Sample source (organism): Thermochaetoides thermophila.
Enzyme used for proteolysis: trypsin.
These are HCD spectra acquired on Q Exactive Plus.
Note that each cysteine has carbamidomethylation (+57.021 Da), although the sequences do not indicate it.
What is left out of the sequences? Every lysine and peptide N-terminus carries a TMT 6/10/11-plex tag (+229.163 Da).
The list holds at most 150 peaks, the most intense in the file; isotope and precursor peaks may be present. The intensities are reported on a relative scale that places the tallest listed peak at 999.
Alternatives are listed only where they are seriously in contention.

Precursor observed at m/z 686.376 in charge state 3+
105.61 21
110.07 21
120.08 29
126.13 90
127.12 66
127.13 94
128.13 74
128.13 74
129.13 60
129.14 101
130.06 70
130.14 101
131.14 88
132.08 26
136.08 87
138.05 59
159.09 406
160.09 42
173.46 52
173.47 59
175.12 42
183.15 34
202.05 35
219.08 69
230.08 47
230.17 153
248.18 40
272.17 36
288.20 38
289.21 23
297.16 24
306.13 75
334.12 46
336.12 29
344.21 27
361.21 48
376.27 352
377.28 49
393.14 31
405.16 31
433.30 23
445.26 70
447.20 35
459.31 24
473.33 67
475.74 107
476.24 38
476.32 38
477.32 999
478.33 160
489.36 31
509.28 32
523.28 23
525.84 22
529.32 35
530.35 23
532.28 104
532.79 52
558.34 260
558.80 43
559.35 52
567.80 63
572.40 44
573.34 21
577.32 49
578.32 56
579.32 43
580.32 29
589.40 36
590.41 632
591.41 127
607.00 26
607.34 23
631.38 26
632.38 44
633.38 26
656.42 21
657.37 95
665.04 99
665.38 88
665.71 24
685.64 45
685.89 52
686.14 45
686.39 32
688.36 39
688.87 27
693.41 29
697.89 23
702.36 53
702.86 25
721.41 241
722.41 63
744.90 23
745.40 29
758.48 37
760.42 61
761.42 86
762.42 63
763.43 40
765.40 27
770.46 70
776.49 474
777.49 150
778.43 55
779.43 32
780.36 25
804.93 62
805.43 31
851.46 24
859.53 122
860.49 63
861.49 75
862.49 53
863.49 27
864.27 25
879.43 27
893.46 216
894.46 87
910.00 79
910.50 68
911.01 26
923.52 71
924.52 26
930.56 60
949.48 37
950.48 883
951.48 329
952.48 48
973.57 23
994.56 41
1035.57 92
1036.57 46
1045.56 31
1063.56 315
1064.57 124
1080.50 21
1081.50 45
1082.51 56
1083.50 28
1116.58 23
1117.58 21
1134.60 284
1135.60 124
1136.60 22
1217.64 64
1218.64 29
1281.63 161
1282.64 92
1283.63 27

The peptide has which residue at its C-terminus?
K, that is, lysine.

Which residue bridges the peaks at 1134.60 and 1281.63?
The gap amounts to 147.03; the matching residue is methionine (M) with oxidation at residue mass 147.04.

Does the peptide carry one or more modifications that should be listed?
Yes - oxidation on M10.

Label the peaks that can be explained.
126.13 (tag reporter), 127.12 (tag reporter), 127.13 (tag reporter), 128.13 (tag reporter), 128.13 (tag reporter), 129.13 (tag reporter), 129.14 (tag reporter), 130.14 (tag reporter), 131.14 (tag reporter), 136.08 (imm. Y), 159.09 (imm. W), 160.09 (imm. W 13C), 219.08 (internal-AM[+15.9949]), 230.08 (internal-GDG), 230.17 (cleaved tag), 306.13 (internal-M[+15.9949]W-CO), 334.12 (internal-M[+15.9949]W), 336.12 (internal-YGD), 344.21 (b1), 376.27 (y1), 377.28 (y1 13C), 393.14 (internal-YGDG), 405.16 (internal-AM[+15.9949]W), 445.26 (b2), 447.20 (internal-M[+15.9949]WL), 459.31 (y2-H2O), 477.32 (y2), 478.33 (y2 13C), 530.35 (a3), 558.34 (b3), 559.35 (b3 13C), 572.40 (y3-H2O), 590.41 (y3), 591.41 (y3 13C), 665.04 (p-CH4SO+++), 665.38 (p-CH4SO+++ 13C), 665.71 (p-CH4SO+++ 13C2), 693.41 (a4), 721.41 (b4), 722.41 (b4 13C), 758.48 (y4-H2O), 760.42 (b5-H2O), 776.49 (y4), 777.49 (y4 13C), 778.43 (b5), 779.43 (b5 13C), 859.53 (y5-CH4SO), 893.46 (b6), 894.46 (b6 13C), 923.52 (y5), 924.52 (y5 13C), 930.56 (y6-CH4SO), 950.48 (b7), 951.48 (b7 13C), 952.48 (b7 13C2), 994.56 (y6), 1035.57 (a8), 1036.57 (a8 13C), 1045.56 (b8-H2O), 1063.56 (b8), 1064.57 (b8 13C), 1116.58 (b9-H2O), 1117.58 (b9-H2O 13C), 1134.60 (b9), 1135.60 (b9 13C), 1136.60 (b9 13C2), 1217.64 (b10-CH4SO), 1218.64 (b10-CH4SO 13C), 1281.63 (b10), 1282.64 (b10 13C), 1283.63 (b10 13C2)

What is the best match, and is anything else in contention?
NTLYGDGLAM[+15.9949]WLTK [99%]